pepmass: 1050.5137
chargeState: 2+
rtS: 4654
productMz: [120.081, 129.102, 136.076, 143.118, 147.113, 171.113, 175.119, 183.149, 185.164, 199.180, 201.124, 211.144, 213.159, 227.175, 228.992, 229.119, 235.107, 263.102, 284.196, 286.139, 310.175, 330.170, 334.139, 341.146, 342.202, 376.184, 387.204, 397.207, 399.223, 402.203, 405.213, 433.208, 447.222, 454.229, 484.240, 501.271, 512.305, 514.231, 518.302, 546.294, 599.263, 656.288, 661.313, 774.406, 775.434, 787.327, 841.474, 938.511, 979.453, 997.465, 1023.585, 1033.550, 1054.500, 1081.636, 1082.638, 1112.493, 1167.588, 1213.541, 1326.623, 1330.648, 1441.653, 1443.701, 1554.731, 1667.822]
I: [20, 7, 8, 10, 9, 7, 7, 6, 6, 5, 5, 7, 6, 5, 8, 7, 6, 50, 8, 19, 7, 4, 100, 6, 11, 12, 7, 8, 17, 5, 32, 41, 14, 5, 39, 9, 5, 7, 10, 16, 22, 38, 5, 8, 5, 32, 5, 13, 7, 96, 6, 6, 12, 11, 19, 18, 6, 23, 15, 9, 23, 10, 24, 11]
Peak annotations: 147.11 is y1 +K | 310.18 is y2 +Y | 397.21 is y3 +S | 484.24 is y4 +S | 599.26 is y5 +N(+0.98) | 656.29 is y6 +G | 787.33 is y7 +M | 997.47 is y9 +PI | 1112.49 is y10 +D | 1213.54 is y11 +T | 1326.62 is y12 +L | 1441.65 is y13 +D | 1554.73 is y14 +L | 263.10 is b2 +FD | 334.14 is b3 +A | 447.22 is b4 +I | 546.29 is b5 +V | 774.41 is b7 +LD | 129.10 is y1-18 | 979.45 is y9-18 | 235.11 is a2 | 183.15 is internal PI-28 | 185.16 is internal IV-28 | 201.12 is internal LD-28 | 211.14 is internal PI | 213.16 is internal IV | 229.12 is internal LD | 284.20 is internal AIV | 342.20 is internal LDL | 399.22 is internal DAIV | 514.23 is internal PIMGN(+0.98) | 120.08 is immonium F | 136.08 is immonium Y
Peptide: FDAIVLDLTDPIMGN(+0.98)SSYK - 0.99
Theoretical neutral mass: 2099.0133 Da
Bonds covered: 16 of 18
Precursor neutral mass: 2099.013 Da

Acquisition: Conditions of this sample: organism: Metallosphaera javensis; material: whole cells; treatment: none (host monoculture). Protease for the digest: trypsin. MS instrument: Orbitrap Exploris 480 | fragmentation: HCD.